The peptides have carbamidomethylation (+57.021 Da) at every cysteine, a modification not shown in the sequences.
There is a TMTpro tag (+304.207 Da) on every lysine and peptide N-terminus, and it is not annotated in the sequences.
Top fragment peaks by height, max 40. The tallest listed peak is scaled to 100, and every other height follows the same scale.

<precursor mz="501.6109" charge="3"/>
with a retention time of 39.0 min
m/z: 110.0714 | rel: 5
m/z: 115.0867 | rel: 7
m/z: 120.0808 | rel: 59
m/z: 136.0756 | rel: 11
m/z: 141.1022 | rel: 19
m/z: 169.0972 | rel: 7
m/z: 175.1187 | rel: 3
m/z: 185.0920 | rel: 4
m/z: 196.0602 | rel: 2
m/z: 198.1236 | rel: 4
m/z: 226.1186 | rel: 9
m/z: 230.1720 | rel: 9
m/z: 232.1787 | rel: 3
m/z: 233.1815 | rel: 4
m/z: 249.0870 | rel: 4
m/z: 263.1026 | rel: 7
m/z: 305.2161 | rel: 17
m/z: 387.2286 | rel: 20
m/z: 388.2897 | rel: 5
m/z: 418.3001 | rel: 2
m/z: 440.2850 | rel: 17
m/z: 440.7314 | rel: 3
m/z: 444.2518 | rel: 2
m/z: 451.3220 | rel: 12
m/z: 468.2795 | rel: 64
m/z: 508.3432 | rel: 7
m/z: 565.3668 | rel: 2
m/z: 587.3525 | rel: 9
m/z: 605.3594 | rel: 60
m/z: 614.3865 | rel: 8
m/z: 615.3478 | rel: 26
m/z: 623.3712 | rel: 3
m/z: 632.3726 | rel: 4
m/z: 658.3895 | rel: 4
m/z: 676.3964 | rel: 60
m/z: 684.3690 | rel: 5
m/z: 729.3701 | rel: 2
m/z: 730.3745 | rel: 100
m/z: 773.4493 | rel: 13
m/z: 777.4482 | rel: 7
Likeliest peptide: YFDPAN[-17.0265]GK, leaning
Ion assignments:
y1 451.32
y2 508.34
y3 605.36
y4 676.40
y5 773.45
y5^2+ 387.23
b1 468.28
b2 615.35
b3 730.37
y4-18 658.39
a1 440.29
a2 587.35
int(PA-28) 141.10
int(PA) 169.10
int(FD) 263.10
immonium F 120.08
immonium Y 136.08
intact tag 305.22

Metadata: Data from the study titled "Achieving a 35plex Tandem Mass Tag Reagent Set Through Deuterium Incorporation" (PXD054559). Material from Homo sapiens was analysed. Experimental condition: material: cells. Proteins were cut into peptides with trypsin. Note that fragmentation was by HCD.